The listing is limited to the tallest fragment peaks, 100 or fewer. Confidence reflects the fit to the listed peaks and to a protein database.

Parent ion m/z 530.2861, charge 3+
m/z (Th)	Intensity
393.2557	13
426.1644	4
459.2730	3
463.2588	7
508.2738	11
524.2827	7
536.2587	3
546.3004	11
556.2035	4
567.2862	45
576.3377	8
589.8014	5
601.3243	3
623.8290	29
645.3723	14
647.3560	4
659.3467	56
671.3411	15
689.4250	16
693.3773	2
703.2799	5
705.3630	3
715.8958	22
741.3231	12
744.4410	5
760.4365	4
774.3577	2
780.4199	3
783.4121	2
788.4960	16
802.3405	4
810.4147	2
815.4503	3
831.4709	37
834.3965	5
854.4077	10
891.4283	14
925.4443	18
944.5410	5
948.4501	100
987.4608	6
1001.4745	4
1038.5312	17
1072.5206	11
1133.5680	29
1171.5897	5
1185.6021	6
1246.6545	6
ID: GTLALK[+57.0215]GGYYDFVK
Assignment confidence: highly likely, 90%
Formula: C75H113N17O21
Precursor error: +4.3 ppm
Backbone bonds with an ion: 10 of 13
Observed mass: 1587.836 Da
Peak assignments:
393.2557: y_3
508.2738: y_4
671.3411: y_5
834.3965: y_6
891.4283: y_7
948.4501: y_8
1133.5680: y_9
567.2862: y_9++
1246.6545: y_10
623.8290: y_10++
659.3467: y_11++
715.8958: y_12++
589.8014: b_11-H2O++
524.2827: p-H2O+++
426.1644: int. YDF

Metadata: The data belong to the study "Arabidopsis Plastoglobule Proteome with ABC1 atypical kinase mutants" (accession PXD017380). The sample was prepared from Arabidopsis thaliana. Experimental condition: strain: Col-0; time: 2.5 weeks growth; medium: soil, 16 hour photoperiod. Digested with trypsin. Data acquired on Q Exactive.